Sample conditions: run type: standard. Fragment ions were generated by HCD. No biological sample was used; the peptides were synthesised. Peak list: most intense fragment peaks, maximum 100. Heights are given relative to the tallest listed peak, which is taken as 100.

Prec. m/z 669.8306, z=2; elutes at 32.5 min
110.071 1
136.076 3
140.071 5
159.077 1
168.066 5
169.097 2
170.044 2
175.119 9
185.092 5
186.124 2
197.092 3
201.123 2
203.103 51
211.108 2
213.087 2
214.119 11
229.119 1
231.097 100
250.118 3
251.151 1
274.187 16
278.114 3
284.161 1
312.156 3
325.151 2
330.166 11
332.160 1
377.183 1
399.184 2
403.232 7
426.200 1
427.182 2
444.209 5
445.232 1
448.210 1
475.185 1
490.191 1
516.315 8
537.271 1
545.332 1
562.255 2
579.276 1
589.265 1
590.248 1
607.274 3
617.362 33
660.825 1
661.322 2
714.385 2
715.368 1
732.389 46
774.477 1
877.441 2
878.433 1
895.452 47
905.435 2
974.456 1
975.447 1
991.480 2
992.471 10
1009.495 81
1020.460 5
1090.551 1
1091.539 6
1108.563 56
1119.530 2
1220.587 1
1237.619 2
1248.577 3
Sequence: TEVNYDTLEVR
Confidence: very strong, 99%
Mods: none
Cleavages seen: 9 of 10
Precursor neutral mass: 1337.647 Da
Order not fixed by the main ion series: T1-E2
Matched peaks: imm(Y) = 136.076, y1 = 175.119, int VN-CO = 186.124, int EV-CO = 201.123, a2 = 203.103, int EV-H2O = 211.108, b2-H2O = 213.087, int VN = 214.119, int EV = 229.119, b2 = 231.097, int NY-CO = 250.118, y2 = 274.187, int NY = 278.114, b3-H2O = 312.156, b3 = 330.166, int VNY = 377.183, y3 = 403.232, b4-H2O = 426.200, b4-NH3 = 427.182, b4 = 444.209, y4 = 516.315, a5 = 579.276, b5-H2O = 589.265, b5-NH3 = 590.248, b5 = 607.274, y5 = 617.362, parent-H2O 2+ = 660.825, parent-NH3 2+ = 661.322, y6-H2O = 714.385, y6-NH3 = 715.368, y6 = 732.389, y7-H2O = 877.441, y7-NH3 = 878.433, y7 = 895.452, y8-H2O = 991.480, y8-NH3 = 992.471, y8 = 1009.495, y9-H2O = 1090.551, y9-NH3 = 1091.539, y9 = 1108.563, y10-NH3 = 1220.587